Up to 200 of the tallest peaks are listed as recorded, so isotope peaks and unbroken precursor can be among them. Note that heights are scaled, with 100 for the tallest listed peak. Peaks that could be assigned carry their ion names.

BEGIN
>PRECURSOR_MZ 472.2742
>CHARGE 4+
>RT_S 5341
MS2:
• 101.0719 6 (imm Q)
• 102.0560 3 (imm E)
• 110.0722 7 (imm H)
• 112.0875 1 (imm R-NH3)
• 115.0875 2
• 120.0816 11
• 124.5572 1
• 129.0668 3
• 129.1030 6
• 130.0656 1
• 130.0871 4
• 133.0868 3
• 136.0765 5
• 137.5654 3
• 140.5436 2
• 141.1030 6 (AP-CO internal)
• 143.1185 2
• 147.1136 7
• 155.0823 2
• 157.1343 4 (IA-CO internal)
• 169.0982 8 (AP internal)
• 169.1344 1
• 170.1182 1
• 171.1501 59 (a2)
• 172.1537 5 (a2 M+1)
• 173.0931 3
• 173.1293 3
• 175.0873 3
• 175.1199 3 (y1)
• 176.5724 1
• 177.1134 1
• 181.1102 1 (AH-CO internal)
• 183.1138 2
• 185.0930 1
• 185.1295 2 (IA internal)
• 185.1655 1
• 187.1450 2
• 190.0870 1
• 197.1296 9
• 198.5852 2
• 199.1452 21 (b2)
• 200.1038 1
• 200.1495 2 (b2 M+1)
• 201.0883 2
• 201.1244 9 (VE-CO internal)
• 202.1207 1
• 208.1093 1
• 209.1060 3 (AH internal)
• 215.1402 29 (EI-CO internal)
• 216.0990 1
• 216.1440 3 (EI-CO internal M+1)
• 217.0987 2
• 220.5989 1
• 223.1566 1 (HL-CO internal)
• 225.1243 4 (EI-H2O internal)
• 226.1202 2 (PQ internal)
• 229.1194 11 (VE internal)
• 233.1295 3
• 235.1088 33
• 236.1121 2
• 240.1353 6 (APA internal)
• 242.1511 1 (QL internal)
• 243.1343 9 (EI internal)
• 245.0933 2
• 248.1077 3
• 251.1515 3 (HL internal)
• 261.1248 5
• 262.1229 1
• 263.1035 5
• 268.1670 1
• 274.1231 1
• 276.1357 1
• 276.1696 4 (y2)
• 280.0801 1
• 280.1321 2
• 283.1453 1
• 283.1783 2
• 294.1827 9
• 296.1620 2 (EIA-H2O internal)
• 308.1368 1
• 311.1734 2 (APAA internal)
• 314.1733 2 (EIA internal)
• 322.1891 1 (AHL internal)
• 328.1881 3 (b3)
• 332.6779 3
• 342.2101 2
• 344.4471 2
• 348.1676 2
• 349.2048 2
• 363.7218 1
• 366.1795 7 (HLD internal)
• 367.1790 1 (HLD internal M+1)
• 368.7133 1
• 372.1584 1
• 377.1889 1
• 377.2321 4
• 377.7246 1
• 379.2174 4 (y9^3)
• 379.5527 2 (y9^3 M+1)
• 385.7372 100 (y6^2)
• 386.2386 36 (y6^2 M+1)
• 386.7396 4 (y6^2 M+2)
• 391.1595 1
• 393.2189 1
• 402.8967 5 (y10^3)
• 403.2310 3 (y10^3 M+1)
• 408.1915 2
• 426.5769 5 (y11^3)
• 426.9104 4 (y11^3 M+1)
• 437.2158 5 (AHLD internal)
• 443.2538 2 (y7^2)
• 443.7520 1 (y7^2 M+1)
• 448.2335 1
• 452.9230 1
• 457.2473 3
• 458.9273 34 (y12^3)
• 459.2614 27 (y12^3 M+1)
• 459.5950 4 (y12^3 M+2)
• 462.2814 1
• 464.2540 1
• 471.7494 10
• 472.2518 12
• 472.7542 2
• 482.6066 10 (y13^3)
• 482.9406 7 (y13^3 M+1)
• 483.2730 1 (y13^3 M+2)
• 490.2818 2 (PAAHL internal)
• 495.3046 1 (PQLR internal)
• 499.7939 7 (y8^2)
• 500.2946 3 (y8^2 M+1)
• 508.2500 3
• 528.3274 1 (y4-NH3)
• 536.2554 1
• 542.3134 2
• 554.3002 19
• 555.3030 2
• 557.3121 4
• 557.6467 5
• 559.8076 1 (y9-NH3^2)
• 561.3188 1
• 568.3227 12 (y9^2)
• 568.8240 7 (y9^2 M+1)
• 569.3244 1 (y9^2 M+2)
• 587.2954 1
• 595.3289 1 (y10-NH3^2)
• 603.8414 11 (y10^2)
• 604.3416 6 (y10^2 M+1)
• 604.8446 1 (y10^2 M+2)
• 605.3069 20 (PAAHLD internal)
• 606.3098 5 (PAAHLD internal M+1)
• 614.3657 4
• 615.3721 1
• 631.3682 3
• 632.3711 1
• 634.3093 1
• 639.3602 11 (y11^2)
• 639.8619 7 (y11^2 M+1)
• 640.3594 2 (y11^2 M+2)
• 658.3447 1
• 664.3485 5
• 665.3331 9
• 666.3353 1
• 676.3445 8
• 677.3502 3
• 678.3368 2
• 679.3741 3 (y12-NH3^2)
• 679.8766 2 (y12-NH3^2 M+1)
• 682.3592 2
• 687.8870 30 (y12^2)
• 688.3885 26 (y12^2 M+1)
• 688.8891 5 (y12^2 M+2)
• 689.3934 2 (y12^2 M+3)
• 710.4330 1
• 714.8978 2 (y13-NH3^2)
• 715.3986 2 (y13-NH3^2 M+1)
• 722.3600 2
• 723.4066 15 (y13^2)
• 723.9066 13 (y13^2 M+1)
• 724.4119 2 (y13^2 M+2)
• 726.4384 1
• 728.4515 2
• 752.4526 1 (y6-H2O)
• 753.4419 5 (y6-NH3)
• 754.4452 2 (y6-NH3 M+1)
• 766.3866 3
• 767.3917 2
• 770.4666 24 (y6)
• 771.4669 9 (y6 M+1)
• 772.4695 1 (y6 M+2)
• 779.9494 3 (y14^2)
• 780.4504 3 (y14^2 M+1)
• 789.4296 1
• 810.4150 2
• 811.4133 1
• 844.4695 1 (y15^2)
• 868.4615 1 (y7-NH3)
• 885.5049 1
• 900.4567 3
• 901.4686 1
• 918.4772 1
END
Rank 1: VVEIAPAAHLDPQLRTR
Est. probability: 99%
Runners-up: none in contention
Modifications: none | Precursor error: +7.6 ppm | Explained intensity: 69% | Taxon: Homo sapiens | Observed mass: 1885.068 Da | Residues the ladder does not order: P12-R15

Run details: The biological source of the sample is Homo sapiens. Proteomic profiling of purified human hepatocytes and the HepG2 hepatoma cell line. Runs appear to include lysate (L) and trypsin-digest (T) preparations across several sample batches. The sample: method: Q Exactive, LC-MS/MS. Digestion was done with trypsin. Dissociation method: HCD.